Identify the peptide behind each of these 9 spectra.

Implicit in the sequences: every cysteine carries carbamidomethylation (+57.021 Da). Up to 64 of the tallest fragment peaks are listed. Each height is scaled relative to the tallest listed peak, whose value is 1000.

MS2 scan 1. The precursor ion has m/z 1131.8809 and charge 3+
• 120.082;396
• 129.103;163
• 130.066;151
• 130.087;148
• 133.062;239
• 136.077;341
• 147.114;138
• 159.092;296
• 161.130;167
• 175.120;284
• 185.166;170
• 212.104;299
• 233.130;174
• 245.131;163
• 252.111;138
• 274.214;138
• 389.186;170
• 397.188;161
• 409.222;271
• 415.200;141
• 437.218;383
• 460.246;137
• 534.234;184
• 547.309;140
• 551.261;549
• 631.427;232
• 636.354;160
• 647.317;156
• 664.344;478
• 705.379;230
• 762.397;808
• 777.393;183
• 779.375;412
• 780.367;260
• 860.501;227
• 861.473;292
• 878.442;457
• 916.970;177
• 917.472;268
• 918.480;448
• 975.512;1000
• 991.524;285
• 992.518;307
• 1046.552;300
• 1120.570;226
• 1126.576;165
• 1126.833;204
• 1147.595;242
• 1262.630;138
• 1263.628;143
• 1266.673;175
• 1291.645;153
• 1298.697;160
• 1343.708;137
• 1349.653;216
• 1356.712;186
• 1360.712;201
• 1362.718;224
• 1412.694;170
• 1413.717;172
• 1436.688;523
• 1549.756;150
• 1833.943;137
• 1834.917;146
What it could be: {"FATSFGASAAVCELPFSTISSDTAGGVGGTCVLR": "90%"}
Mods: only the fixed ones
Bonds covered: 13 of 33
Annotation:
• 120.082;396 (imm. F)
• 129.103;163 (unassigned)
• 130.066;151 (unassigned)
• 130.087;148 (unassigned)
• 133.062;239 (unassigned)
• 136.077;341 (unassigned)
• 147.114;138 (unassigned)
• 159.092;296 (unassigned)
• 161.130;167 (unassigned)
• 175.120;284 (y1)
• 185.166;170 (unassigned)
• 212.104;299 (unassigned)
• 233.130;174 (unassigned)
• 245.131;163 (unassigned)
• 252.111;138 (unassigned)
• 274.214;138 (unassigned)
• 389.186;170 (b4-H2O)
• 397.188;161 (unassigned)
• 409.222;271 (unassigned)
• 415.200;141 (unassigned)
• 437.218;383 (unassigned)
• 460.246;137 (unassigned)
• 534.234;184 (unassigned)
• 547.309;140 (y4)
• 551.261;549 (unassigned)
• 631.427;232 (unassigned)
• 636.354;160 (unassigned)
• 647.317;156 (unassigned)
• 664.344;478 (unassigned)
• 705.379;230 (y6)
• 762.397;808 (y7)
• 777.393;183 (unassigned)
• 779.375;412 (unassigned)
• 780.367;260 (unassigned)
• 860.501;227 (unassigned)
• 861.473;292 (y8)
• 878.442;457 (unassigned)
• 916.970;177 (unassigned)
• 917.472;268 (unassigned)
• 918.480;448 (y9)
• 975.512;1000 (y10)
• 991.524;285 (unassigned)
• 992.518;307 (unassigned)
• 1046.552;300 (y11)
• 1120.570;226 (unassigned)
• 1126.576;165 (unassigned)
• 1126.833;204 (unassigned)
• 1147.595;242 (y12)
• 1262.630;138 (y13)
• 1263.628;143 (y13 M+1)
• 1266.673;175 (unassigned)
• 1291.645;153 (unassigned)
• 1298.697;160 (unassigned)
• 1343.708;137 (unassigned)
• 1349.653;216 (y14)
• 1356.712;186 (unassigned)
• 1360.712;201 (unassigned)
• 1362.718;224 (unassigned)
• 1412.694;170 (unassigned)
• 1413.717;172 (unassigned)
• 1436.688;523 (y15)
• 1549.756;150 (y16)
• 1833.943;137 (unassigned)
• 1834.917;146 (unassigned)

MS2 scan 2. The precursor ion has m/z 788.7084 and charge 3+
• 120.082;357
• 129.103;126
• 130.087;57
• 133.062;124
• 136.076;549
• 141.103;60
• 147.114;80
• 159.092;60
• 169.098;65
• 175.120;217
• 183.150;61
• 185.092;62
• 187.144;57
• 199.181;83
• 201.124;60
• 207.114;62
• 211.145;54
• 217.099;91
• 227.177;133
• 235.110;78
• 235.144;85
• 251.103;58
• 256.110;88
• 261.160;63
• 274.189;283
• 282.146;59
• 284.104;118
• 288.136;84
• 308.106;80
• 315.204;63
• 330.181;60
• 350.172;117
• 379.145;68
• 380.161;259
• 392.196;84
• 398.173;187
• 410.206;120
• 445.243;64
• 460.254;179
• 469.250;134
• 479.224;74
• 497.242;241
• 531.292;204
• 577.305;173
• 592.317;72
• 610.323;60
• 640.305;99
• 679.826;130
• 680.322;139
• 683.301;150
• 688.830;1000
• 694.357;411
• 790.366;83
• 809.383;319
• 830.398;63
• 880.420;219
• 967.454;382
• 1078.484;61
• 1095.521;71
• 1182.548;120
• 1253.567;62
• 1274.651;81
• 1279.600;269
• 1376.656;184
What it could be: {"FSYVIFCAPPSQSADYAGEVR": "99%"}
Mods: only the fixed ones
Bonds covered: 16 of 20
Annotation:
• 120.082;357 (imm. F)
• 129.103;126 (unassigned)
• 130.087;57 (unassigned)
• 133.062;124 (unassigned)
• 136.076;549 (imm. Y)
• 141.103;60 (int(AP-CO))
• 147.114;80 (unassigned)
• 159.092;60 (unassigned)
• 169.098;65 (int(AP))
• 175.120;217 (y1)
• 183.150;61 (unassigned)
• 185.092;62 (int(PS))
• 187.144;57 (unassigned)
• 199.181;83 (unassigned)
• 201.124;60 (unassigned)
• 207.114;62 (a2)
• 211.145;54 (unassigned)
• 217.099;91 (b2-H2O)
• 227.177;133 (unassigned)
• 235.110;78 (b2)
• 235.144;85 (unassigned)
• 251.103;58 (int(SY))
• 256.110;88 (unassigned)
• 261.160;63 (int(IF))
• 274.189;283 (y2)
• 282.146;59 (int(PPS))
• 284.104;118 (unassigned)
• 288.136;84 (unassigned)
• 308.106;80 (int(FC))
• 315.204;63 (unassigned)
• 330.181;60 (unassigned)
• 350.172;117 (int(SYV))
• 379.145;68 (int(FCA))
• 380.161;259 (b3-H2O)
• 392.196;84 (unassigned)
• 398.173;187 (b3)
• 410.206;120 (int(PPSQ))
• 445.243;64 (unassigned)
• 460.254;179 (y4)
• 469.250;134 (a4)
• 479.224;74 (unassigned)
• 497.242;241 (b4)
• 531.292;204 (y5)
• 577.305;173 (unassigned)
• 592.317;72 (b5-H2O)
• 610.323;60 (b5)
• 640.305;99 (y12++)
• 679.826;130 (y13-H2O++)
• 680.322;139 (y13-NH3++)
• 683.301;150 (unassigned)
• 688.830;1000 (y13++)
• 694.357;411 (y6)
• 790.366;83 (unassigned)
• 809.383;319 (y7)
• 830.398;63 (unassigned)
• 880.420;219 (y8)
• 967.454;382 (y9)
• 1078.484;61 (y10-NH3)
• 1095.521;71 (y10)
• 1182.548;120 (y11)
• 1253.567;62 (unassigned)
• 1274.651;81 (unassigned)
• 1279.600;269 (y12)
• 1376.656;184 (y13)

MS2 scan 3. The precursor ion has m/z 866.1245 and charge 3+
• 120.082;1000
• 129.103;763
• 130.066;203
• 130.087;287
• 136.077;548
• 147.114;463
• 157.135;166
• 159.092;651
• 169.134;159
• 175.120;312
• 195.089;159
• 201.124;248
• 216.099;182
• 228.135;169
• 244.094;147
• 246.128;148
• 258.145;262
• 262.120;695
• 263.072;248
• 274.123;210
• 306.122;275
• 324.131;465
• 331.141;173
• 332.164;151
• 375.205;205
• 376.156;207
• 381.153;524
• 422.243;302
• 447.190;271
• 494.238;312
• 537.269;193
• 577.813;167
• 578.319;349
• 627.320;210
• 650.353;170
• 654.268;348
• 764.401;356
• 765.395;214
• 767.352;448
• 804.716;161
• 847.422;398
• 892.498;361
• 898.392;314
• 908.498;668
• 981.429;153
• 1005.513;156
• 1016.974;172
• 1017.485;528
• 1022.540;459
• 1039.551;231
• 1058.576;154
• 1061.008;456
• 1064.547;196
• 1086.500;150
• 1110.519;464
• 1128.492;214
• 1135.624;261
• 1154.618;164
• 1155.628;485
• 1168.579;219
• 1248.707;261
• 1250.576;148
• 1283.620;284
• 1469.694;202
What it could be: {"ALM(ox)DINESPVYVLLNPAINHTQK": "90%"}
Mods: oxidation on M3
Bonds covered: 9 of 22
Annotation:
• 120.082;1000 (unassigned)
• 129.103;763 (y1-H2O)
• 130.066;203 (unassigned)
• 130.087;287 (y1-NH3)
• 136.077;548 (imm. Y)
• 147.114;463 (y1)
• 157.135;166 (a2)
• 159.092;651 (unassigned)
• 169.134;159 (unassigned)
• 175.120;312 (unassigned)
• 195.089;159 (unassigned)
• 201.124;248 (unassigned)
• 216.099;182 (unassigned)
• 228.135;169 (unassigned)
• 244.094;147 (unassigned)
• 246.128;148 (unassigned)
• 258.145;262 (y2-NH3)
• 262.120;695 (unassigned)
• 263.072;248 (unassigned)
• 274.123;210 (unassigned)
• 306.122;275 (unassigned)
• 324.131;465 (unassigned)
• 331.141;173 (unassigned)
• 332.164;151 (b3)
• 375.205;205 (unassigned)
• 376.156;207 (int(LM(ox)D))
• 381.153;524 (unassigned)
• 422.243;302 (unassigned)
• 447.190;271 (b4)
• 494.238;312 (unassigned)
• 537.269;193 (unassigned)
• 577.813;167 (unassigned)
• 578.319;349 (unassigned)
• 627.320;210 (y5)
• 650.353;170 (unassigned)
• 654.268;348 (unassigned)
• 764.401;356 (unassigned)
• 765.395;214 (unassigned)
• 767.352;448 (unassigned)
• 804.716;161 (unassigned)
• 847.422;398 (unassigned)
• 892.498;361 (unassigned)
• 898.392;314 (unassigned)
• 908.498;668 (y8)
• 981.429;153 (unassigned)
• 1005.513;156 (y9-NH3)
• 1016.974;172 (unassigned)
• 1017.485;528 (unassigned)
• 1022.540;459 (y9)
• 1039.551;231 (unassigned)
• 1058.576;154 (unassigned)
• 1061.008;456 (unassigned)
• 1064.547;196 (unassigned)
• 1086.500;150 (b10)
• 1110.519;464 (unassigned)
• 1128.492;214 (unassigned)
• 1135.624;261 (y10)
• 1154.618;164 (unassigned)
• 1155.628;485 (unassigned)
• 1168.579;219 (unassigned)
• 1248.707;261 (y11)
• 1250.576;148 (unassigned)
• 1283.620;284 (unassigned)
• 1469.694;202 (unassigned)

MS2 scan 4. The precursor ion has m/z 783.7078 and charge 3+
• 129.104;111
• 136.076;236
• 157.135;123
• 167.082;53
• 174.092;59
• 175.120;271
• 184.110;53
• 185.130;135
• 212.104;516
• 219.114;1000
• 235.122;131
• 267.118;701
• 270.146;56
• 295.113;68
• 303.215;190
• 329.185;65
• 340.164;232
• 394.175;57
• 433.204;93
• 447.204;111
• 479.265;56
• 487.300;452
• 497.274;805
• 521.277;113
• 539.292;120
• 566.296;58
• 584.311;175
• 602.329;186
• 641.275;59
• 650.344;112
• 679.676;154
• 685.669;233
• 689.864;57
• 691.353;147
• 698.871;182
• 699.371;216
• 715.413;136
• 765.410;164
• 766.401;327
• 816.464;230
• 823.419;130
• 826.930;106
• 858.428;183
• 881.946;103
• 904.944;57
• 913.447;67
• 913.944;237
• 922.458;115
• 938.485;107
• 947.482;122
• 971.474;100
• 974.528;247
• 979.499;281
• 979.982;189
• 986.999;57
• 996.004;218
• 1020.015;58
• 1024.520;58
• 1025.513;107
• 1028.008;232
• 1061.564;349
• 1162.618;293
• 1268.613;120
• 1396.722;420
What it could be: {"YMPNQAM(ox)TPHTSGTTIDAQLR": "99%"}
Mods: oxidation on M7
Bonds covered: 13 of 20
Annotation:
• 129.104;111 (unassigned)
• 136.076;236 (imm. Y)
• 157.135;123 (unassigned)
• 167.082;53 (unassigned)
• 174.092;59 (unassigned)
• 175.120;271 (y1)
• 184.110;53 (int(PN-CO))
• 185.130;135 (unassigned)
• 212.104;516 (int(PN))
• 219.114;1000 (unassigned)
• 235.122;131 (int(PH))
• 267.118;701 (a2)
• 270.146;56 (unassigned)
• 295.113;68 (b2)
• 303.215;190 (unassigned)
• 329.185;65 (unassigned)
• 340.164;232 (int(PNQ))
• 394.175;57 (unassigned)
• 433.204;93 (unassigned)
• 447.204;111 (unassigned)
• 479.265;56 (unassigned)
• 487.300;452 (y4)
• 497.274;805 (unassigned)
• 521.277;113 (unassigned)
• 539.292;120 (unassigned)
• 566.296;58 (unassigned)
• 584.311;175 (y5-H2O)
• 602.329;186 (y5)
• 641.275;59 (unassigned)
• 650.344;112 (y12++)
• 679.676;154 (unassigned)
• 685.669;233 (y19+++)
• 689.864;57 (y13-H2O++)
• 691.353;147 (unassigned)
• 698.871;182 (y13++)
• 699.371;216 (y13++ M+1)
• 715.413;136 (y6)
• 765.410;164 (unassigned)
• 766.401;327 (unassigned)
• 816.464;230 (y7)
• 823.419;130 (unassigned)
• 826.930;106 (unassigned)
• 858.428;183 (y16++)
• 881.946;103 (unassigned)
• 904.944;57 (unassigned)
• 913.447;67 (y17-H2O++)
• 913.944;237 (y17-NH3++)
• 922.458;115 (y17++)
• 938.485;107 (unassigned)
• 947.482;122 (unassigned)
• 971.474;100 (unassigned)
• 974.528;247 (y9)
• 979.499;281 (unassigned)
• 979.982;189 (unassigned)
• 986.999;57 (unassigned)
• 996.004;218 (y19-CH4SO++)
• 1020.015;58 (unassigned)
• 1024.520;58 (unassigned)
• 1025.513;107 (unassigned)
• 1028.008;232 (y19++)
• 1061.564;349 (y10)
• 1162.618;293 (y11)
• 1268.613;120 (unassigned)
• 1396.722;420 (y13)

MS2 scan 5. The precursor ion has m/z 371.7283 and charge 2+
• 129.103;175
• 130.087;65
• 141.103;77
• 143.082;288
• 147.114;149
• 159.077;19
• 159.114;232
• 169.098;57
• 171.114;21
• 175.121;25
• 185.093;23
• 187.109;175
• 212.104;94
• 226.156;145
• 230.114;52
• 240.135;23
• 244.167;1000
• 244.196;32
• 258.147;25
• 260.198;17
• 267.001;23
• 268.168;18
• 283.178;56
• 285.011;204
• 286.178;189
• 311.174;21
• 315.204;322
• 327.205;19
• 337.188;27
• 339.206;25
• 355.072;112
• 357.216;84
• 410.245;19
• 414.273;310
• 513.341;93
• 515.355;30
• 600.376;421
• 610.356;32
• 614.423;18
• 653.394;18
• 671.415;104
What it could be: {"AASVVAPK": "99%"}
Mods: none
Bonds covered: 7 of 7
Annotation:
• 129.103;175 (y1-H2O)
• 130.087;65 (y1-NH3)
• 141.103;77 (int(AP-CO))
• 143.082;288 (b2)
• 147.114;149 (y1)
• 159.077;19 (int(AS))
• 159.114;232 (int(SV-CO))
• 169.098;57 (int(AP))
• 171.114;21 (int(VA))
• 175.121;25 (unassigned)
• 185.093;23 (unassigned)
• 187.109;175 (int(SV))
• 212.104;94 (b3-H2O)
• 226.156;145 (y2-H2O)
• 230.114;52 (b3)
• 240.135;23 (int(ASV-H2O))
• 244.167;1000 (y2)
• 244.196;32 (unassigned)
• 258.147;25 (int(ASV))
• 260.198;17 (unassigned)
• 267.001;23 (unassigned)
• 268.168;18 (int(VAP))
• 283.178;56 (unassigned)
• 285.011;204 (unassigned)
• 286.178;189 (int(SVV))
• 311.174;21 (b4-H2O)
• 315.204;322 (y3)
• 327.205;19 (y7-H2O++)
• 337.188;27 (unassigned)
• 339.206;25 (unassigned)
• 355.072;112 (unassigned)
• 357.216;84 (int(ASVV))
• 410.245;19 (b5-H2O)
• 414.273;310 (y4)
• 513.341;93 (y5)
• 515.355;30 (unassigned)
• 600.376;421 (y6)
• 610.356;32 (unassigned)
• 614.423;18 (unassigned)
• 653.394;18 (y7-H2O)
• 671.415;104 (y7)

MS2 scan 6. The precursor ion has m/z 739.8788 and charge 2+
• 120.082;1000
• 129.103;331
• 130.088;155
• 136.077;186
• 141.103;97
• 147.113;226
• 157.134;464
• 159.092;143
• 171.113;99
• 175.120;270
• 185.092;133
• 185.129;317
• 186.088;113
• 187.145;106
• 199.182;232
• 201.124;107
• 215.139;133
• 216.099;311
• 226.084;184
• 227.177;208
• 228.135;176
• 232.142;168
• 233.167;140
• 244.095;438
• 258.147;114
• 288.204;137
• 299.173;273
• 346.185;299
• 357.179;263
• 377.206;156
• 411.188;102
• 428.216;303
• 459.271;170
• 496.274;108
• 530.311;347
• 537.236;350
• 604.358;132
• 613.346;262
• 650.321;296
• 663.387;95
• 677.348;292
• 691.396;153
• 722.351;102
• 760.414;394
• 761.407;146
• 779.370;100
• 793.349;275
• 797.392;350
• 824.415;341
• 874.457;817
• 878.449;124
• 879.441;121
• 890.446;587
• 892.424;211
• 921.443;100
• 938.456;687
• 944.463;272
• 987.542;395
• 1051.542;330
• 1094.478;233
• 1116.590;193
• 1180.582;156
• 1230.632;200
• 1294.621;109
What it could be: {"ALNELNFM(ox)ALNGR": "99%"}
Mods: oxidation on M8
Bonds covered: 11 of 12
Annotation:
• 120.082;1000 (imm. F)
• 129.103;331 (unassigned)
• 130.088;155 (unassigned)
• 136.077;186 (unassigned)
• 141.103;97 (unassigned)
• 147.113;226 (unassigned)
• 157.134;464 (a2)
• 159.092;143 (unassigned)
• 171.113;99 (unassigned)
• 175.120;270 (y1)
• 185.092;133 (unassigned)
• 185.129;317 (b2)
• 186.088;113 (unassigned)
• 187.145;106 (unassigned)
• 199.182;232 (unassigned)
• 201.124;107 (unassigned)
• 215.139;133 (unassigned)
• 216.099;311 (unassigned)
• 226.084;184 (unassigned)
• 227.177;208 (unassigned)
• 228.135;176 (unassigned)
• 232.142;168 (y2)
• 233.167;140 (unassigned)
• 244.095;438 (unassigned)
• 258.147;114 (unassigned)
• 288.204;137 (unassigned)
• 299.173;273 (b3)
• 346.185;299 (y3)
• 357.179;263 (int(LNE))
• 377.206;156 (unassigned)
• 411.188;102 (b4-NH3)
• 428.216;303 (b4)
• 459.271;170 (y4)
• 496.274;108 (unassigned)
• 530.311;347 (y5)
• 537.236;350 (unassigned)
• 604.358;132 (unassigned)
• 613.346;262 (y6-CH4SO)
• 650.321;296 (unassigned)
• 663.387;95 (unassigned)
• 677.348;292 (y6)
• 691.396;153 (unassigned)
• 722.351;102 (unassigned)
• 760.414;394 (y7-CH4SO)
• 761.407;146 (unassigned)
• 779.370;100 (unassigned)
• 793.349;275 (unassigned)
• 797.392;350 (unassigned)
• 824.415;341 (y7)
• 874.457;817 (y8-CH4SO)
• 878.449;124 (unassigned)
• 879.441;121 (unassigned)
• 890.446;587 (unassigned)
• 892.424;211 (unassigned)
• 921.443;100 (unassigned)
• 938.456;687 (y8)
• 944.463;272 (unassigned)
• 987.542;395 (y9-CH4SO)
• 1051.542;330 (y9)
• 1094.478;233 (unassigned)
• 1116.590;193 (y10-CH4SO)
• 1180.582;156 (y10)
• 1230.632;200 (y11-CH4SO)
• 1294.621;109 (y11)

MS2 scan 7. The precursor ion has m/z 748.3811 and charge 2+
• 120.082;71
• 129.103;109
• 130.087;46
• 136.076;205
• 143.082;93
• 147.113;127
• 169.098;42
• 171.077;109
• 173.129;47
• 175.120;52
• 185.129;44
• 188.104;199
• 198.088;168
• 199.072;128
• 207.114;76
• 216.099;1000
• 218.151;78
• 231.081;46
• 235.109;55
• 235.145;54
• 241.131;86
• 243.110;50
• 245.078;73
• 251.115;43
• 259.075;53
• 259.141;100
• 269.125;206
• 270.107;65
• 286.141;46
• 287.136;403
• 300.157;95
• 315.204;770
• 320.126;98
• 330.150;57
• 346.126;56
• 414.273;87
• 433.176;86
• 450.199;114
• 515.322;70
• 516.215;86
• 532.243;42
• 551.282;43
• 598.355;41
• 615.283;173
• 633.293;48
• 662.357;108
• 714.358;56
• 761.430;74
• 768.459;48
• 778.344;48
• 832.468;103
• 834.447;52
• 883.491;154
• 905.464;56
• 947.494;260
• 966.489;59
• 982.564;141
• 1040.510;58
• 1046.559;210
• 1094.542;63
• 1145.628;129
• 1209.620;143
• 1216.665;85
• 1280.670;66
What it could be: {"NTAYVDAVM(ox)TVPAK": "99%"}
Mods: oxidation on M9
Bonds covered: 12 of 13
Annotation:
• 120.082;71 (unassigned)
• 129.103;109 (y1-H2O)
• 130.087;46 (y1-NH3)
• 136.076;205 (imm. Y)
• 143.082;93 (unassigned)
• 147.113;127 (y1)
• 169.098;42 (int(PA))
• 171.077;109 (unassigned)
• 173.129;47 (unassigned)
• 175.120;52 (unassigned)
• 185.129;44 (unassigned)
• 188.104;199 (a2)
• 198.088;168 (b2-H2O)
• 199.072;128 (b2-NH3)
• 207.114;76 (int(AY-CO))
• 216.099;1000 (b2)
• 218.151;78 (y2)
• 231.081;46 (unassigned)
• 235.109;55 (int(AY))
• 235.145;54 (unassigned)
• 241.131;86 (unassigned)
• 243.110;50 (unassigned)
• 245.078;73 (unassigned)
• 251.115;43 (unassigned)
• 259.075;53 (unassigned)
• 259.141;100 (a3)
• 269.125;206 (b3-H2O)
• 270.107;65 (b3-NH3)
• 286.141;46 (int(VDA))
• 287.136;403 (b3)
• 300.157;95 (unassigned)
• 315.204;770 (y3)
• 320.126;98 (unassigned)
• 330.150;57 (unassigned)
• 346.126;56 (unassigned)
• 414.273;87 (y4)
• 433.176;86 (b4-NH3)
• 450.199;114 (b4)
• 515.322;70 (y5)
• 516.215;86 (unassigned)
• 532.243;42 (b5-NH3)
• 551.282;43 (unassigned)
• 598.355;41 (y6-CH4SO)
• 615.283;173 (unassigned)
• 633.293;48 (unassigned)
• 662.357;108 (y6)
• 714.358;56 (unassigned)
• 761.430;74 (y7)
• 768.459;48 (unassigned)
• 778.344;48 (unassigned)
• 832.468;103 (y8)
• 834.447;52 (unassigned)
• 883.491;154 (y9-CH4SO)
• 905.464;56 (unassigned)
• 947.494;260 (y9)
• 966.489;59 (unassigned)
• 982.564;141 (y10-CH4SO)
• 1040.510;58 (unassigned)
• 1046.559;210 (y10)
• 1094.542;63 (unassigned)
• 1145.628;129 (y11-CH4SO)
• 1209.620;143 (y11)
• 1216.665;85 (y12-CH4SO)
• 1280.670;66 (y12)

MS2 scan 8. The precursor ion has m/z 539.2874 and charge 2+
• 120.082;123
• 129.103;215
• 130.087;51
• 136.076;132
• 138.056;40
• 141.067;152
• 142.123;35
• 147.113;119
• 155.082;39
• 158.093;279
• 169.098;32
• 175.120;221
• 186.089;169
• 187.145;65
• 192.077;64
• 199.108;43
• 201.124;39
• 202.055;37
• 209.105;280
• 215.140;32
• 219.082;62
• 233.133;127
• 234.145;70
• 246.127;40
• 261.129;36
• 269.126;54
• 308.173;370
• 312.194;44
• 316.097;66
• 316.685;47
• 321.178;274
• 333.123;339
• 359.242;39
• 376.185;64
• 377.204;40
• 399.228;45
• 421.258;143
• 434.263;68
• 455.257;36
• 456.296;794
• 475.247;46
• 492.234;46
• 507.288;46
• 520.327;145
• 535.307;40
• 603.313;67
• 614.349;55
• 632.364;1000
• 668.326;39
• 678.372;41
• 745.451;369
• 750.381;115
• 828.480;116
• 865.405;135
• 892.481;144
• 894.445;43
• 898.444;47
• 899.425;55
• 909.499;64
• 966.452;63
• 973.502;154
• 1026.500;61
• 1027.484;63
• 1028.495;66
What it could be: {"NAM(ox)LPTISSK": "99%"}
Mods: oxidation on M3
Bonds covered: 8 of 9
Annotation:
• 120.082;123 (unassigned)
• 129.103;215 (y1-H2O)
• 130.087;51 (y1-NH3)
• 136.076;132 (unassigned)
• 138.056;40 (unassigned)
• 141.067;152 (unassigned)
• 142.123;35 (unassigned)
• 147.113;119 (y1)
• 155.082;39 (unassigned)
• 158.093;279 (a2)
• 169.098;32 (unassigned)
• 175.120;221 (unassigned)
• 186.089;169 (b2)
• 187.145;65 (int(TI-CO))
• 192.077;64 (unassigned)
• 199.108;43 (int(PT))
• 201.124;39 (int(IS))
• 202.055;37 (unassigned)
• 209.105;280 (unassigned)
• 215.140;32 (int(TI))
• 219.082;62 (int(AM(ox)))
• 233.133;127 (int(M(ox)L-CO))
• 234.145;70 (y2)
• 246.127;40 (unassigned)
• 261.129;36 (int(M(ox)L))
• 269.126;54 (b3-CH4SO)
• 308.173;370 (y6-NH3++)
• 312.194;44 (int(LPT))
• 316.097;66 (b3-NH3)
• 316.685;47 (y6++)
• 321.178;274 (y3)
• 333.123;339 (b3)
• 359.242;39 (unassigned)
• 376.185;64 (unassigned)
• 377.204;40 (unassigned)
• 399.228;45 (int(PTIS))
• 421.258;143 (unassigned)
• 434.263;68 (y4)
• 455.257;36 (unassigned)
• 456.296;794 (unassigned)
• 475.247;46 (unassigned)
• 492.234;46 (unassigned)
• 507.288;46 (precursor-CH4SO++)
• 520.327;145 (unassigned)
• 535.307;40 (y5)
• 603.313;67 (unassigned)
• 614.349;55 (y6-H2O)
• 632.364;1000 (y6)
• 668.326;39 (unassigned)
• 678.372;41 (unassigned)
• 745.451;369 (y7)
• 750.381;115 (unassigned)
• 828.480;116 (y8-CH4SO)
• 865.405;135 (unassigned)
• 892.481;144 (y8)
• 894.445;43 (unassigned)
• 898.444;47 (unassigned)
• 899.425;55 (unassigned)
• 909.499;64 (unassigned)
• 966.452;63 (unassigned)
• 973.502;154 (unassigned)
• 1026.500;61 (unassigned)
• 1027.484;63 (unassigned)
• 1028.495;66 (unassigned)

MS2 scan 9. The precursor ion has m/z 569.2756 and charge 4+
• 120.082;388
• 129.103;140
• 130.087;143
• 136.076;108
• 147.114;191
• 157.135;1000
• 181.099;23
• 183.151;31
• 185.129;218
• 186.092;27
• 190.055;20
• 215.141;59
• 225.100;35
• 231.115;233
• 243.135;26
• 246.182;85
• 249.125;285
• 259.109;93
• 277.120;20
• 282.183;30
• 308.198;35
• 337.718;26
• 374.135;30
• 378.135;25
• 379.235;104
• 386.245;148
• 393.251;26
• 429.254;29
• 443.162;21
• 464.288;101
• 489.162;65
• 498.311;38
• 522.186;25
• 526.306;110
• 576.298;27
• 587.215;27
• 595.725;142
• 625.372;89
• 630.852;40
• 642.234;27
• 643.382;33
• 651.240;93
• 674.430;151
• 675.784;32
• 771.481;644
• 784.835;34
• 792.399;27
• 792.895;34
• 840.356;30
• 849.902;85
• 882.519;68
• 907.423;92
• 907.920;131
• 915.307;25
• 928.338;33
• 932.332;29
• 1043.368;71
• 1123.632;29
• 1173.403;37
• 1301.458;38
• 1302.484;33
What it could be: {"AIEFDDYCHSHQPPIAFVK": "99%"}
Mods: only the fixed ones
Bonds covered: 12 of 18
Annotation:
• 120.082;388 (imm. F)
• 129.103;140 (y1-H2O)
• 130.087;143 (y1-NH3)
• 136.076;108 (imm. Y)
• 147.114;191 (y1)
• 157.135;1000 (a2)
• 181.099;23 (unassigned)
• 183.151;31 (unassigned)
• 185.129;218 (b2)
• 186.092;27 (unassigned)
• 190.055;20 (unassigned)
• 215.141;59 (int(IE-CO))
• 225.100;35 (int(HS))
• 231.115;233 (unassigned)
• 243.135;26 (int(IE))
• 246.182;85 (y2)
• 249.125;285 (int(EF-CO))
• 259.109;93 (int(EF-H2O))
• 277.120;20 (int(EF))
• 282.183;30 (int(PIA))
• 308.198;35 (int(PPI))
• 337.718;26 (y6++)
• 374.135;30 (unassigned)
• 378.135;25 (int(FDD))
• 379.235;104 (int(PPIA))
• 386.245;148 (y7++)
• 393.251;26 (y3)
• 429.254;29 (int(PIAF))
• 443.162;21 (unassigned)
• 464.288;101 (y4)
• 489.162;65 (unassigned)
• 498.311;38 (unassigned)
• 522.186;25 (unassigned)
• 526.306;110 (int(PPIAF))
• 576.298;27 (unassigned)
• 587.215;27 (unassigned)
• 595.725;142 (unassigned)
• 625.372;89 (int(PPIAFV))
• 630.852;40 (y11++)
• 642.234;27 (unassigned)
• 643.382;33 (unassigned)
• 651.240;93 (unassigned)
• 674.430;151 (y6)
• 675.784;32 (unassigned)
• 771.481;644 (y7)
• 784.835;34 (unassigned)
• 792.399;27 (y13++)
• 792.895;34 (y13++ M+1)
• 840.356;30 (b14-H2O++)
• 849.902;85 (y14++)
• 882.519;68 (y8-NH3)
• 907.423;92 (y15++)
• 907.920;131 (y15++ M+1)
• 915.307;25 (unassigned)
• 928.338;33 (unassigned)
• 932.332;29 (unassigned)
• 1043.368;71 (unassigned)
• 1123.632;29 (y10)
• 1173.403;37 (unassigned)
• 1301.458;38 (unassigned)
• 1302.484;33 (unassigned)

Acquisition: The analysed material came from Arabidopsis thaliana. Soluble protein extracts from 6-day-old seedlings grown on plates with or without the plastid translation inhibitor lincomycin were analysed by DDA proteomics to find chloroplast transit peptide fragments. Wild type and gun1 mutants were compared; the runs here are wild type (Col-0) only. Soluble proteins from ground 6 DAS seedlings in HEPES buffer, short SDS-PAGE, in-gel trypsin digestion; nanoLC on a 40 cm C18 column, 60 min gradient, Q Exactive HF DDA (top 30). Proteins were proteolysed with trypsin.